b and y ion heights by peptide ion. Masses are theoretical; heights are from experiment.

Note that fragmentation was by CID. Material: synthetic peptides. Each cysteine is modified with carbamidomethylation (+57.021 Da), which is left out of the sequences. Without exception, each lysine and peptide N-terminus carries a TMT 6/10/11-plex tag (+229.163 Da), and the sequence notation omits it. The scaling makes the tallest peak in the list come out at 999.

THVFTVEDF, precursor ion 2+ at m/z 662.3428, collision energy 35
281.113   30 = y2, 357.710   30 = b4²⁺
408.234   90 = b5²⁺, 410.156   40 = y3
457.768   40 = b6²⁺, 468.277   50 = b2
509.224   20 = y4, 522.290   320 = b7²⁺
567.345   130 = b3, 579.803   999 = b8²⁺
610.272   40 = y5, 714.414   140 = b4
757.340   40 = y6, 815.461   90 = b5
856.409   10 = y7, 914.530   170 = b6
1043.572   40 = b7

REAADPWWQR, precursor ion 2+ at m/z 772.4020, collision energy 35
303.178   43 = y2, 386.271   521 = b1
489.257   174 = y3, 515.314   217 = b2
579.770   87 = y9²⁺, 586.351   217 = b3
657.388   999 = b4, 675.336   434 = y4
685.346   174 = b9²⁺, 869.468   43 = b6
1029.490   43 = y8, 1158.533   87 = y9
1369.685   130 = b9

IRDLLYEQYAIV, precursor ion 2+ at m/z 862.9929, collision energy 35
566.832   40 = b7²⁺, 614.382   70 = b3
630.861   150 = b8²⁺, 712.393   320 = b9²⁺
727.466   10 = b4, 747.911   999 = b10²⁺
804.453   669 = b11²⁺, 840.550   40 = b5
1003.614   40 = b6, 1132.656   50 = b7
1260.715   40 = b8, 1423.778   20 = b9
1494.815   60 = b10

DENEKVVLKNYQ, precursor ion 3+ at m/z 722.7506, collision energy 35
345.197   250 = b1, 474.240   175 = b2
537.795   350 = b5²⁺, 587.329   999 = b6²⁺
588.283   375 = b3, 636.864   549 = b7²⁺
693.406   175 = b8²⁺, 725.463   175 = y8²⁺
781.441   399 = y4, 789.985   100 = y9²⁺
847.006   399 = y10²⁺, 872.035   100 = b9²⁺
894.525   524 = y5, 911.527   524 = y11²⁺
929.056   150 = b10²⁺, 993.593   350 = y6
1010.588   50 = b11²⁺, 1074.583   50 = b5
1092.661   150 = y7, 1173.652   50 = b6
1272.720   75 = b7, 1385.804   50 = b8

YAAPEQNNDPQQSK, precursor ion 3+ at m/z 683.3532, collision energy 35
376.276   300 = y1, 393.234   30 = b1
408.742   999 = y5²⁺, 463.308   400 = y2
464.271   140 = b2, 466.256   210 = y6²⁺
523.277   120 = y7²⁺, 535.308   440 = b3
580.299   170 = y8²⁺, 591.366   210 = y3
632.361   20 = b4, 644.328   110 = y9²⁺
719.425   20 = y4, 757.376   140 = y11²⁺
761.403   120 = b5, 792.894   20 = y12²⁺
816.478   360 = y5, 828.413   120 = y13²⁺
889.462   140 = b6, 931.505   120 = y6
1003.505   70 = b7, 1045.548   30 = y7
1117.548   80 = b8, 1159.590   10 = y8
1232.574   390 = b9

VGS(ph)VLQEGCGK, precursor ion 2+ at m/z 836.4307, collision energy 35
329.239   180 = b1, 376.276   170 = y1
386.260   140 = b2, 433.297   150 = y2
454.229   40 = y6²⁺, 553.258   60 = b3
560.305   20 = y8²⁺, 593.328   150 = y3
643.804   20 = y9²⁺, 650.349   999 = y4
652.327   50 = b4, 672.315   30 = y10²⁺
765.411   350 = b5, 779.392   749 = y5
893.469   260 = b6, 907.451   460 = y6
1020.535   659 = y7, 1022.512   440 = b7
1079.534   80 = b8, 1119.603   689 = y8
1239.564   90 = b9, 1286.601   40 = y9
1296.586   70 = b10, 1343.623   110 = y10

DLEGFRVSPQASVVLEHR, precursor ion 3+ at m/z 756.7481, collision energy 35
277.656   20 = y4²⁺, 312.178   230 = y2
345.197   110 = b1, 376.724   230 = y6²⁺
441.220   30 = y3, 455.759   20 = y8²⁺
458.281   80 = b2, 474.261   110 = b6²⁺
519.788   20 = y9²⁺, 523.795   50 = b7²⁺
554.305   50 = y4, 567.311   40 = b8²⁺
568.315   60 = y10²⁺, 587.324   160 = b3
611.831   30 = y11²⁺, 615.838   40 = b9²⁺
644.345   110 = b4, 653.373   90 = y5
661.365   30 = y12²⁺, 679.867   90 = b10²⁺
715.385   140 = b11²⁺, 739.415   210 = y13²⁺
758.901   60 = b12²⁺, 791.414   100 = b5
808.436   250 = b13²⁺, 812.950   60 = y14²⁺
839.473   80 = y7, 857.970   190 = b14²⁺
905.982   80 = y16²⁺, 910.510   90 = y8
914.512   280 = b15²⁺, 947.515   60 = b6
962.524   220 = y17²⁺, 979.033   999 = b16²⁺
1038.569   50 = y9, 1046.583   70 = b7
1047.563   230 = b17²⁺, 1133.615   20 = b8
1135.622   80 = y10, 1222.654   30 = y11
1321.722   20 = y12, 1358.727   90 = b10
1957.059   10 = b16

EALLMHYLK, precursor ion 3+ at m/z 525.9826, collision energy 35
188.642   90 = y1²⁺, 359.213   30 = b1
376.276   350 = y1, 395.245   350 = y4²⁺
430.250   130 = b2, 460.765   130 = y5²⁺
462.762   989 = b6²⁺, 489.360   859 = y2
517.307   999 = y6²⁺, 543.334   90 = b3
544.294   450 = b7²⁺, 573.849   30 = y7²⁺
600.836   220 = b8²⁺, 609.367   50 = y8²⁺
652.423   679 = y3, 656.418   310 = b4
787.459   769 = b5, 789.482   120 = y4
924.517   30 = b6

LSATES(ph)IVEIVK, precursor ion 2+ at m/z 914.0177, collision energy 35
343.254   111 = b1, 376.276   800 = y1
430.286   111 = b2, 475.344   244 = y2
501.323   133 = b3, 588.428   222 = y3
602.371   155 = b4, 613.336   89 = y8²⁺
663.860   44 = y9²⁺, 699.378   133 = y10²⁺
717.471   311 = y4, 731.414   266 = b5
742.894   111 = y11²⁺, 816.539   999 = y5
898.412   155 = b6, 929.623   200 = y6
1011.496   44 = b7, 1096.622   111 = y7
1110.565   133 = b8, 1225.664   44 = y8
1239.607   111 = b9, 1326.712   44 = y9
1352.691   133 = b10, 1397.749   67 = y10
1451.760   200 = b11, 1484.781   89 = y11

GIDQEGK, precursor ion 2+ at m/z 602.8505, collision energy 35
287.192   70 = b1, 376.276   100 = y1
400.276   100 = b2, 433.297   310 = y2
515.303   999 = b3, 562.340   100 = y3
643.361   70 = b4, 690.398   749 = y4
772.404   220 = b5, 805.425   170 = y5
829.425   30 = b6, 918.509   40 = y6

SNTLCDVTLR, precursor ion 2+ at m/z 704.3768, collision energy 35
288.203   20 = y2, 317.202   30 = b1
389.251   20 = y3, 431.245   50 = b2
488.319   819 = y4, 489.258   80 = y8²⁺
532.293   50 = b3, 603.346   40 = y5
645.377   90 = b4, 763.377   40 = y6
805.408   70 = b5, 876.461   60 = y7
920.435   999 = b6, 977.508   70 = y8
1019.503   120 = b7, 1091.551   70 = y9
1120.551   90 = b8, 1233.635   80 = b9

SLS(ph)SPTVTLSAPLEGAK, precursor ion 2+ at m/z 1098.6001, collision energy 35
317.202   40 = b1, 376.276   220 = y1
430.286   130 = b2, 447.313   40 = y2
504.334   270 = y3, 608.361   20 = y10²⁺
633.377   110 = y4, 657.895   20 = y11²⁺
684.317   60 = b4, 708.419   40 = y12²⁺
746.461   40 = y5, 781.369   80 = b5
800.461   40 = y14²⁺, 843.514   999 = y6
882.417   40 = b6, 883.961   220 = y15²⁺
914.551   320 = y7, 940.503   70 = y16²⁺
981.486   160 = b7, 1001.583   619 = y8
1082.533   60 = b8, 1114.667   210 = y9
1195.617   60 = b9, 1215.715   519 = y10
1282.649   30 = b10, 1314.783   90 = y11
1353.686   60 = b11, 1415.831   260 = y12
1450.739   10 = b12, 1512.883   490 = y13
1563.823   40 = b13, 1599.916   410 = y14
1692.866   40 = b14, 1766.914   30 = y15
1820.924   50 = b16, 1879.998   10 = y16